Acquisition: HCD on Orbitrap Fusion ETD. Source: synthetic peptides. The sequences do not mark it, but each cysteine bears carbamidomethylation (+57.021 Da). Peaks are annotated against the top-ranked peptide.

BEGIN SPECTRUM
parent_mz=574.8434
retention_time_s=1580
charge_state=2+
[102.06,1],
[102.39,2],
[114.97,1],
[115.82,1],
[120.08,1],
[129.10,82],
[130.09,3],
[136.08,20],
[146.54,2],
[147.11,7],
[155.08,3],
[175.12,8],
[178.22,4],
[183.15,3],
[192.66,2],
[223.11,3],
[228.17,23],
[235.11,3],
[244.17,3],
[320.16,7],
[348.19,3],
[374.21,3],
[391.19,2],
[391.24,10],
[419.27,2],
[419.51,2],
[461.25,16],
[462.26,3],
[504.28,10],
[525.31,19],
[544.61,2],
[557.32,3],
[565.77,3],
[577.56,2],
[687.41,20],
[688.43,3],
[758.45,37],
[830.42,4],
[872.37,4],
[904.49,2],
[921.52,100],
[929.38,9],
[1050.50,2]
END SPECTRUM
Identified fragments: {"y1": 175.12, "y3": 374.21, "y4": 461.25, "y6": 687.41, "y7": 758.45, "y8": 921.52, "y9^2": 525.31, "b2": 228.17, "b3": 391.24, "y8-NH3": 904.49, "int(YA)": 235.11, "int(YAL)": 348.19, "imm. Y": 136.08}
Best match: VKYALISAQR (confidence 99%)
Mods: none | Chemical formula: C52H89N15O14 | Error: +0.8 ppm | Backbone bonds with an ion: 7 of 9 | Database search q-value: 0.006 | Precursor neutral mass: 1147.672 Da | Specificity: one end was not made by the enzyme